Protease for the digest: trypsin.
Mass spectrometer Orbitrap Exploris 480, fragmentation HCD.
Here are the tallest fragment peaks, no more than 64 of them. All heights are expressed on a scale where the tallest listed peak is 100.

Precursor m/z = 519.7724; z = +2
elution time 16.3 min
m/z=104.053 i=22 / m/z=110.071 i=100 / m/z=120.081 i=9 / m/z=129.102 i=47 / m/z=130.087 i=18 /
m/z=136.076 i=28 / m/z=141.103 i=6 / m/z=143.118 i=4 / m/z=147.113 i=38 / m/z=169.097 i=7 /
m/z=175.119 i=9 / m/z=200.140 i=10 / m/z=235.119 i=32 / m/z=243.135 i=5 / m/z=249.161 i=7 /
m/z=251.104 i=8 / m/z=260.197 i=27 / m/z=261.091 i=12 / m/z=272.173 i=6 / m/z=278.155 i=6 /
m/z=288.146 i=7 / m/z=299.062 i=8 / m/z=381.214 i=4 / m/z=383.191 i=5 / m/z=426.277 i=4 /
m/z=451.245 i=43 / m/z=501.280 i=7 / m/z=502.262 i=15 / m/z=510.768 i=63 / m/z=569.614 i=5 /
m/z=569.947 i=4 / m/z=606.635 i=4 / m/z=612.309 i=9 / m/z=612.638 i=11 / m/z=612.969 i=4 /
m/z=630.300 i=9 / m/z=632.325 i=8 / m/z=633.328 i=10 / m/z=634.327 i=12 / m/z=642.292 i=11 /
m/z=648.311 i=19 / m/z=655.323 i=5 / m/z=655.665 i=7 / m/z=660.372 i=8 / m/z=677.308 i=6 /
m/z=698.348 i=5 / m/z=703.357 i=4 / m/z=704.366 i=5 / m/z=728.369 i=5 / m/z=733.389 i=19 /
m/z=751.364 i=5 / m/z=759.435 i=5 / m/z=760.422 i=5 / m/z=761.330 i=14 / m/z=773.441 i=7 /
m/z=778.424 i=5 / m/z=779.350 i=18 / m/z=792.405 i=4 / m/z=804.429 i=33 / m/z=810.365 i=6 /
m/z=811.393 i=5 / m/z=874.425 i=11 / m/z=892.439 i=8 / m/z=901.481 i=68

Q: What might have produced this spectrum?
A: HPAVDQMLK (90%)

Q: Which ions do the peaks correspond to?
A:
110.071: imm H
901.481: y_8
510.768: precursor-18^2
129.102: y_1-18
451.245: y_8^2
147.113: y_1
804.429: y_7
235.119: b_2
260.197: y_2
104.053: imm M
648.311: b_6
733.389: y_6
779.350: b_7
130.087: y_1-17
634.327: y_5
874.425: b_8-18
642.292: int(PAVDQM)
630.300: b_6-18
892.439: b_8
169.097: int(PA)
288.146: b_3-18
141.103: int(PA-28)
383.191: int(PAVD)

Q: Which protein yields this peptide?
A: Luciferase-like monooxygenase (Celly_2105, F0REF1, Cellulophaga lytica), residues 273 to 281.

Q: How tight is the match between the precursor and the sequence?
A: m/z (calc) = 519.7737; error = -2.5 ppm.

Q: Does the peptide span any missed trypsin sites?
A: No, none.

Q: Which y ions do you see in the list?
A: y1, y2, y5, y6, y7 and y8.